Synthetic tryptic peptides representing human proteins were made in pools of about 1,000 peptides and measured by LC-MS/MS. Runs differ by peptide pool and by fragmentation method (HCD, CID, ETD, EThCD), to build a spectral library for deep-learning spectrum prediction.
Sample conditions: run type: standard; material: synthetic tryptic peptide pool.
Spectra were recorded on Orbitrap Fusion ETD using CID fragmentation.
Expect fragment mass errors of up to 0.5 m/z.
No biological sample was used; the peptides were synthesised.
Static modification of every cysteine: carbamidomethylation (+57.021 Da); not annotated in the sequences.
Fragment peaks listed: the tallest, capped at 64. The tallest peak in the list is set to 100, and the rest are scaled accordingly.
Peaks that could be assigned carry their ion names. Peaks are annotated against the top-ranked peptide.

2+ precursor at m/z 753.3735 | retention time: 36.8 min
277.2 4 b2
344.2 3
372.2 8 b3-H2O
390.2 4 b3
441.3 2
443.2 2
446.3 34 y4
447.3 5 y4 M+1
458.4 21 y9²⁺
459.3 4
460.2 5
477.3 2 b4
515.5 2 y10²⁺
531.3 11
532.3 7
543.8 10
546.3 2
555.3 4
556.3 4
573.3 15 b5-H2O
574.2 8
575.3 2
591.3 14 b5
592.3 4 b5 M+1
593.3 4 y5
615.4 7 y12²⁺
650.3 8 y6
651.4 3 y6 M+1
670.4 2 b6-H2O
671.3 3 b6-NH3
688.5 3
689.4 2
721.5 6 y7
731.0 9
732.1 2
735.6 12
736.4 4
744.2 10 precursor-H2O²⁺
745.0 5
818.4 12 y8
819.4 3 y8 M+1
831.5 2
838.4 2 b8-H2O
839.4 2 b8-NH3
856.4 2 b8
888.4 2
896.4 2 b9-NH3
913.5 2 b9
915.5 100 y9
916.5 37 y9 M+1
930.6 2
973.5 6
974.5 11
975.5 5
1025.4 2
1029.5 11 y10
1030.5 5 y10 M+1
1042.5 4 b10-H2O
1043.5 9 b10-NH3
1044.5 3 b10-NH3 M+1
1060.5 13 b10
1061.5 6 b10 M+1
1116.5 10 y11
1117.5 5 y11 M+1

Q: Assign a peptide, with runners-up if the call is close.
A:
- EFLSNPPAGFPSSR 99%

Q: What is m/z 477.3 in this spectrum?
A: It is b4 at m/z 477.3: the first 4 residues (EFLS), charge 1+.

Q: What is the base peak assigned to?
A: m/z: 915.5 | Ion: y9 | Description: the last 9 residues (PPAGFPSSR), charge 1+

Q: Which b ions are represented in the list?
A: b2, b3, b4, b5, b8, b9 and b10.